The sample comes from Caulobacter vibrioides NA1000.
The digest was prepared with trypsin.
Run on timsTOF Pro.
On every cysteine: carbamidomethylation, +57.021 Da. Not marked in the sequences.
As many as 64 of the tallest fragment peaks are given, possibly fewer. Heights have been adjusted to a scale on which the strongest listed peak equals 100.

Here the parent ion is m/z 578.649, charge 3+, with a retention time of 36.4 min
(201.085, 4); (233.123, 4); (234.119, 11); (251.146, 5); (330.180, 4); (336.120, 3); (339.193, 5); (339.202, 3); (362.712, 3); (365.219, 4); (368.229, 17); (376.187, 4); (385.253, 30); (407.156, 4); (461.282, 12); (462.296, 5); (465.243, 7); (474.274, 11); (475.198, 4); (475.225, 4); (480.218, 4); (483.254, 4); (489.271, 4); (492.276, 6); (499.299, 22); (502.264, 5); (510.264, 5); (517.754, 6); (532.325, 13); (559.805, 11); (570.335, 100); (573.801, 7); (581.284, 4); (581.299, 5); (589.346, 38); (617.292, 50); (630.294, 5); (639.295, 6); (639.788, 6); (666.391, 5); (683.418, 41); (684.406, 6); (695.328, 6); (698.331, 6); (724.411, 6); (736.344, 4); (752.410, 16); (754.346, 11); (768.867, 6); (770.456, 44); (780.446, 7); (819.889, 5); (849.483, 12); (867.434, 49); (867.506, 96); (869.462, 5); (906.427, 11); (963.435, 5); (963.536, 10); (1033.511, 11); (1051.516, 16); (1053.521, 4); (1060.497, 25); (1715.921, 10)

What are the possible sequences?
LHPIAGYDPSLANPLR
Chance of being right: 99%

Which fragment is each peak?
mz,ion
251.146,b2
336.120,GYD internal
339.202,PIAG internal
368.229,y3-17
385.253,y3
407.156,AGYD internal
461.282,b4
483.254,y9-17(2+)
499.299,y4
502.264,PIAGY internal
532.325,b5
570.335,y5
573.801,b11-18(2+)
589.346,b6
617.292,PIAGYD internal
666.391,y6-17
683.418,y6
724.411,a7
752.410,b7
770.456,y7
849.483,y8-18
867.434,b8
867.506,y8
1033.511,b10-18
1051.516,b10

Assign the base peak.
Peak m/z 570.335 -> y5: the last 5 residues (ANPLR), charge 1+.

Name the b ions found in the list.
b2, b4, b5, b6, b7, b8 and b10.

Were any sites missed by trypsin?
Missed sites: 0.

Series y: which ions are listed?
y3, y4, y5, y6, y7 and y8.